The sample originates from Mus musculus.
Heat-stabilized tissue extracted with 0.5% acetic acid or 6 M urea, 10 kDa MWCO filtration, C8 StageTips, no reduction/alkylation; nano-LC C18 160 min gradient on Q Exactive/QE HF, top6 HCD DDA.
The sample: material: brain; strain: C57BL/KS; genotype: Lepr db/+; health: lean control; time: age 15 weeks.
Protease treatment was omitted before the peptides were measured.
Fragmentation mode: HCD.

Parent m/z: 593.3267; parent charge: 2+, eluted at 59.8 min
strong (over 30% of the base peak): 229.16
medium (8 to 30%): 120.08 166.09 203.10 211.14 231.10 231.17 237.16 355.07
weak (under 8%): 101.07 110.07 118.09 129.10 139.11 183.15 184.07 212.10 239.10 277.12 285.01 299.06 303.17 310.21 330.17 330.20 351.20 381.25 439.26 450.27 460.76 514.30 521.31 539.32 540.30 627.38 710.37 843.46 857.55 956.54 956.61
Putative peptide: ASAPLVETSTPL
Reliability: 0.90
PTMs: none; Calculated mass: 1184.6289 Da; Precursor error: +8.4 ppm; Intensity explained: 49%; Backbone bonds with an ion: 4 of 11; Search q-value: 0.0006; Protein's organism: Mus musculus; Order not fixed by the main ion series: A1-A3, P4-V6, E7-S9, P11-L12
Peaks accounted for: [(229.16, "y2"), (330.20, "y3"), (956.54, "y9"), (539.32, "b6"), (211.14, "y2-H2O"), (212.10, "b3-H2O"), (521.31, "b6-H2O"), (310.21, "internal PLV"), (330.17, "internal VET"), (381.25, "internal APLV"), (439.26, "internal PLVE"), (540.30, "internal PLVET")]